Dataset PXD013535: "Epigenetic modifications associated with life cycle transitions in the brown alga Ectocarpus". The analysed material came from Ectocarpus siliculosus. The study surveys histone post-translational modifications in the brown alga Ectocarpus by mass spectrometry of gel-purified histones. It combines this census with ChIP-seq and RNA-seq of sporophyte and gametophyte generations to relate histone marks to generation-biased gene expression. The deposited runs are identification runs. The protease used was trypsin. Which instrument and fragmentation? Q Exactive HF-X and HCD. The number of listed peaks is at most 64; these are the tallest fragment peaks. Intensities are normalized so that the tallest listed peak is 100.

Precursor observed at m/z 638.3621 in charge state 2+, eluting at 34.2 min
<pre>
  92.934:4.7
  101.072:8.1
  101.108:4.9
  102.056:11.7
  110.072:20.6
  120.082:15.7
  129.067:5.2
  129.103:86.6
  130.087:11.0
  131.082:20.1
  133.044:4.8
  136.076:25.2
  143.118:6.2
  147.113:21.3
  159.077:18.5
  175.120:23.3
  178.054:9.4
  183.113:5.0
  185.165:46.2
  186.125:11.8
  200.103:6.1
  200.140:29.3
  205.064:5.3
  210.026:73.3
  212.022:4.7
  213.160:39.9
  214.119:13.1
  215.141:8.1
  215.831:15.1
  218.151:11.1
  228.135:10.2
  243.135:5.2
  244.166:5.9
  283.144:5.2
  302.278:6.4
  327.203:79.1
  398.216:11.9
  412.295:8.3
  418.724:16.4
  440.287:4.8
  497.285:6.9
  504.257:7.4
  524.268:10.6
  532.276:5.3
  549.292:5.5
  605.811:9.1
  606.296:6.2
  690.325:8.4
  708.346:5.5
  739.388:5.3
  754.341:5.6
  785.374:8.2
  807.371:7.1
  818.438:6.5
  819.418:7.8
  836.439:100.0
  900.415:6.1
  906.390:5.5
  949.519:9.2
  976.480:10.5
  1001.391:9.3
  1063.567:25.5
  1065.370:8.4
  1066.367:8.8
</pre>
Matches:
1. IVNLPNQVGGHK (99%)
Modified residues: none
Molecular formula: C56H94N18O16
Calculated mass: 1274.7095 Da
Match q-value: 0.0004
Protein match: Kinase (Esi_0030_0140, D8LKK9)
Residues: 139-150
Protein's organism: Ectocarpus siliculosus
Precursor neutral mass: 1274.710 Da
What each peak is:
- 101.072: Q immonium
- 101.108: K immonium
- 110.072: H immonium
- 129.103: y1-18
- 130.087: y1-17
- 147.113: y1
- 185.165: a2
- 186.125: internal VN-28
- 200.140: internal NL-28
- 213.160: b2
- 214.119: internal VN
- 228.135: internal NL
- 327.203: b3
- 398.216: y4
- 412.295: a4
- 418.724: y8(2+)
- 440.287: b4
- 497.285: y5
- 739.388: y7
- 819.418: y8-17
- 836.439: y8
- 949.519: y9
- 1063.567: y10